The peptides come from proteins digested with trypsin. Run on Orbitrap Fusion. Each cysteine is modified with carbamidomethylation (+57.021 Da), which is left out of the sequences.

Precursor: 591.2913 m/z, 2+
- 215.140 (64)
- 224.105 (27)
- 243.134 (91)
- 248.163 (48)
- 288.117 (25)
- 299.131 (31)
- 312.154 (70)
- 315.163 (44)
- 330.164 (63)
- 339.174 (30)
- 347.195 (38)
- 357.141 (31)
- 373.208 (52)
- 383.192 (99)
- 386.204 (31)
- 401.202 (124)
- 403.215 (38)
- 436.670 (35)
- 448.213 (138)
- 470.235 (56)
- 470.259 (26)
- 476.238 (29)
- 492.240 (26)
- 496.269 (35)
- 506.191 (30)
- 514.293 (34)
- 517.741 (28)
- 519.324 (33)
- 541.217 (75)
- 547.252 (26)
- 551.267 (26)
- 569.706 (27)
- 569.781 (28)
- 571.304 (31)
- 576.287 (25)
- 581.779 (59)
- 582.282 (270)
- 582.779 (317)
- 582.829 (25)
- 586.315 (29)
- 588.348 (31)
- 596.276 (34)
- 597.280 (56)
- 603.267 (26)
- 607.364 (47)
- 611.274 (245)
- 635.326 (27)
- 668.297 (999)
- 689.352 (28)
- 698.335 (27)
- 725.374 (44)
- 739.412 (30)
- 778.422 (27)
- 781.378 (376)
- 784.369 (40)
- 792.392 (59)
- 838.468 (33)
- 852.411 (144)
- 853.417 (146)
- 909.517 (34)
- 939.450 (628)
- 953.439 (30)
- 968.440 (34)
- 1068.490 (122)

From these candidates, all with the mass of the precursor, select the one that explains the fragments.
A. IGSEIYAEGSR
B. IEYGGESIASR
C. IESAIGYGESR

Option C. The number of matched b and y ions is 2 for A, 4 for B and 13 for C.

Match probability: 99%
Labelled peaks: 668.30 y6, 939.45 y9, 781.38 y7, 582.78 precursor-17^2, 582.28 precursor-18^2, 611.27 y5, 853.42 y8 13C, 852.41 y8, 448.21 y4, 401.20 b4, 1068.49 y10, 383.19 b4-18, 243.13 b2, 312.15 b3-18, 215.14 a2, 330.16 b3, 470.24 y9^2, 373.21 a4, 496.27 b5-18, 514.29 b5, 571.30 b6, 288.12 int(ESA)